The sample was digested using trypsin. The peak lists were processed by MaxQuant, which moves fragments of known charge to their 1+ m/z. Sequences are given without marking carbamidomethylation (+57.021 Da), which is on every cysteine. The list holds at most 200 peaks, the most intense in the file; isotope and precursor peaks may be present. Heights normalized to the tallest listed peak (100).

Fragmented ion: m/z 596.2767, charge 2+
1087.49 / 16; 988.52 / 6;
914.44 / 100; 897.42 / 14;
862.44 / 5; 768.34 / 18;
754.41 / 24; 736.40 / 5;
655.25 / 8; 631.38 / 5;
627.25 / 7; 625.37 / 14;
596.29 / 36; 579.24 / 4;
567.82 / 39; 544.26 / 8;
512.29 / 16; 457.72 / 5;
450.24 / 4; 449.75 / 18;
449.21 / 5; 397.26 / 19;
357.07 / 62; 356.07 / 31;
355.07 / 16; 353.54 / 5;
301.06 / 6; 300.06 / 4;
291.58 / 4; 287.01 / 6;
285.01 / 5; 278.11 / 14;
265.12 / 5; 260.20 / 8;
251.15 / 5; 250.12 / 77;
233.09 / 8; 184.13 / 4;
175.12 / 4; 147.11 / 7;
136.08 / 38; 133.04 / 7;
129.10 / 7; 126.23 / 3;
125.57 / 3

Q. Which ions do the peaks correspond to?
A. [(147.11, "y1"), (260.20, "y2"), (397.26, "y3"), (512.29, "y4"), (625.37, "y5"), (754.41, "y6"), (914.44, "y7"), (278.11, "b2"), (129.10, "y1-H2O"), (736.40, "y6-H2O"), (897.42, "y7-NH3"), (449.21, "y7-NH3^2"), (250.12, "a2"), (251.15, "HI internal"), (133.04, "immonium C(cam)"), (136.08, "immonium Y")]

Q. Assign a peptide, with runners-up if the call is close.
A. NYCEIDHIK
Probability: 0.99

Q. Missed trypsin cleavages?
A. It has none.

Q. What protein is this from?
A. 2-(3-amino-3-carboxypropyl)histidine synthase subunit 2 (LOC113496665, A0A7E5VTW6, Trichoplusia ni), residues 373 to 381.